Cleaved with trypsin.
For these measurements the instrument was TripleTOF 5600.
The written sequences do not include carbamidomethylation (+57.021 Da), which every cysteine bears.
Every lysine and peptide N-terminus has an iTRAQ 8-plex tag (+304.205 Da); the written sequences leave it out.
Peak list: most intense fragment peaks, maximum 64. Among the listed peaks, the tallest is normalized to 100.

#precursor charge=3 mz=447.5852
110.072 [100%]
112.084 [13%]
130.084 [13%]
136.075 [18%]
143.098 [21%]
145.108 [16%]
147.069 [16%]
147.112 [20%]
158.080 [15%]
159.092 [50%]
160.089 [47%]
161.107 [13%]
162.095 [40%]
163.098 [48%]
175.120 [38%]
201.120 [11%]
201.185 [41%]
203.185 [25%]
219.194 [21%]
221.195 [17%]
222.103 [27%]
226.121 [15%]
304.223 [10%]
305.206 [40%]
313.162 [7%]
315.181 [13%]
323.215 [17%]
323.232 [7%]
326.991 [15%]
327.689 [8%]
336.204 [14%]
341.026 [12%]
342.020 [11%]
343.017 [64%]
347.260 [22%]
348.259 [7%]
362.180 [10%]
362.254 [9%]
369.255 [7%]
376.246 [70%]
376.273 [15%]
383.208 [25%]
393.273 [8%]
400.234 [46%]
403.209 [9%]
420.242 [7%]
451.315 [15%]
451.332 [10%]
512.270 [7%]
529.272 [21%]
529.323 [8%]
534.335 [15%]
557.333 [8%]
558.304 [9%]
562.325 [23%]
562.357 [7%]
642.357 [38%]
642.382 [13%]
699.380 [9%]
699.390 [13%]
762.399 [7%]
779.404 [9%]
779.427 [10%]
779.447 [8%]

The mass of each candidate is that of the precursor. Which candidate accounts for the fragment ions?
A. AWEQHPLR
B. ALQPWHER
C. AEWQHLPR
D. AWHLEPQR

D fits best.

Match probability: 99%
Peak identities: 175.12 (y1) | 400.23 (y3) | 529.27 (y4) | 642.36 (y5) | 779.43 (y6) | 376.25 (b1) | 562.33 (b2) | 699.39 (b3) | 383.21 (y3-NH3) | 762.40 (y6-NH3) | 348.26 (a1) | 534.34 (a2) | 110.07 (immonium H) | 159.09 (immonium W)